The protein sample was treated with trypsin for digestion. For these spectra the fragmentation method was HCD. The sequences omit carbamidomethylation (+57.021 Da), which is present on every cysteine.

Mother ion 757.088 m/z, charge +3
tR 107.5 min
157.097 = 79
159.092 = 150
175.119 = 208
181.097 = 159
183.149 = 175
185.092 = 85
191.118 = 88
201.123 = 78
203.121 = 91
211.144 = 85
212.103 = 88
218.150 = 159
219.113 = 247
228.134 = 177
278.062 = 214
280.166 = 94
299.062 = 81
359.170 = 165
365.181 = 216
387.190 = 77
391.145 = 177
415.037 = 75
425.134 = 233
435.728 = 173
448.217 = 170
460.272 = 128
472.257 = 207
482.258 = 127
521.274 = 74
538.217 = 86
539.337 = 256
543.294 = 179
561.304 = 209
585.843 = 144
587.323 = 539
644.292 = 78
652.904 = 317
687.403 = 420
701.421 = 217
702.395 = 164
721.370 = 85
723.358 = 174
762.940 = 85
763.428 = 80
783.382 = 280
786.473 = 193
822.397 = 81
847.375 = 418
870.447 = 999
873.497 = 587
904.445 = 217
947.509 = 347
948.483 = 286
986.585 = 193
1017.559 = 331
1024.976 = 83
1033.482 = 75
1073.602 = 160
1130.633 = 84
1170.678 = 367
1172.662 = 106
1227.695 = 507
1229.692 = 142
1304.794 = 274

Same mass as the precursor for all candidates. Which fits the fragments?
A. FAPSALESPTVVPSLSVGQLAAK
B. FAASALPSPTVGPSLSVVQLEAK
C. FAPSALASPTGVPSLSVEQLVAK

B, namely FAASALPSPTVGPSLSVVQLEAK. The counts of b and y ions that match are 3 for A, 14 for B and 11 for C.

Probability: 99%
Peaks accounted for: 191.118 a(2) | 201.123 y(2)-NH3 | 218.150 y(2) | 219.113 b(2) | 359.170 b(4)-H2O | 448.217 b(5) | 460.272 y(4) | 482.258 int. PSPTV | 543.294 b(6)-H2O | 561.304 b(6) | 585.843 y(11)++ | 687.403 y(6) | 762.940 y(15)++ | 786.473 y(7) | 873.497 y(8) | 986.585 y(9) | 1017.559 y(21)-NH3++ | 1073.602 y(10) | 1170.678 y(11) | 1227.695 y(12)